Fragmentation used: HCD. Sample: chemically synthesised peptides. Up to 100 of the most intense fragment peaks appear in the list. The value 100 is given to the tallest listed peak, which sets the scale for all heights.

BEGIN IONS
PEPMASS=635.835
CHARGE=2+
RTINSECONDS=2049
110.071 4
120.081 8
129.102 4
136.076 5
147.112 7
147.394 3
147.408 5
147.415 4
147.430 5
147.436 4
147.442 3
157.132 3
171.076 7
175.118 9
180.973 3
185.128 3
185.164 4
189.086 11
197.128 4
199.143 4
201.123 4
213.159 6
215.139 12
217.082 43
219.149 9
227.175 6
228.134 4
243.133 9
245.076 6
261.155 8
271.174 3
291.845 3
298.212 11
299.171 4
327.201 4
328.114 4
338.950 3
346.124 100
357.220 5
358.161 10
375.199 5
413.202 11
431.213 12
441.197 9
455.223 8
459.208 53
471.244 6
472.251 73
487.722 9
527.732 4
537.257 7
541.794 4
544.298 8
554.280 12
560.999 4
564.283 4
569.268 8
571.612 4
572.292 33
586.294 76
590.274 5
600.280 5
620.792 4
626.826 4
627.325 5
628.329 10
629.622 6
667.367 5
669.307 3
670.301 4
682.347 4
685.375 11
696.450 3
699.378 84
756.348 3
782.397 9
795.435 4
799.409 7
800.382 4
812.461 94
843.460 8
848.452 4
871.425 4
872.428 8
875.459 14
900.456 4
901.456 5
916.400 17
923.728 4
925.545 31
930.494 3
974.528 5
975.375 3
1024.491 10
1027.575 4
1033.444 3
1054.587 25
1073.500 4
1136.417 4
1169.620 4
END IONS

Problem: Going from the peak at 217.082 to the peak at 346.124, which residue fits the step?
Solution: The spacing comes out at 129.042. That corresponds to glutamate (E), residue mass 129.043.

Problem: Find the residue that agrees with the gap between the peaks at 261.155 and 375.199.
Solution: That is a gap of 114.044, so it matches asparagine (N) (residue mass 114.043).

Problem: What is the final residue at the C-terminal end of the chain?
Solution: Lysine, symbol K.

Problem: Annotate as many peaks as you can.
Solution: 147.112 -> y1; 261.155 -> y2; 375.199 -> y3; 472.251 -> y4; 586.294 -> y5; 699.378 -> y6; 812.461 -> y7; 925.545 -> y8; 1054.587 -> y9; 1169.620 -> y10; 217.082 -> b2; 346.124 -> b3; 459.208 -> b4; 572.292 -> b5; 685.375 -> b6; 129.102 -> y1-H2O; 455.223 -> y4-NH3; 569.268 -> y5-NH3; 682.347 -> y6-NH3; 795.435 -> y7-NH3; 328.114 -> b3-H2O; 441.197 -> b4-H2O; 554.280 -> b5-H2O; 667.367 -> b6-H2O; 782.397 -> b7-NH3; 189.086 -> a2; 431.213 -> a4; 544.298 -> a5; 626.826 -> precursor-H2O++; 627.325 -> precursor-NH3++; 215.139 -> int EI-CO; 227.175 -> int IL; 228.134 -> int LN; 243.133 -> int EI; 245.076 -> int DE; 358.161 -> int DEI; 471.244 -> int DEIL

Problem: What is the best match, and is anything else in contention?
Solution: TDEILLNPNNK, 0.99

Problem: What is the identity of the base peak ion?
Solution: m/z 346.124 = b3; the first 3 residues (TDE), charge 1+.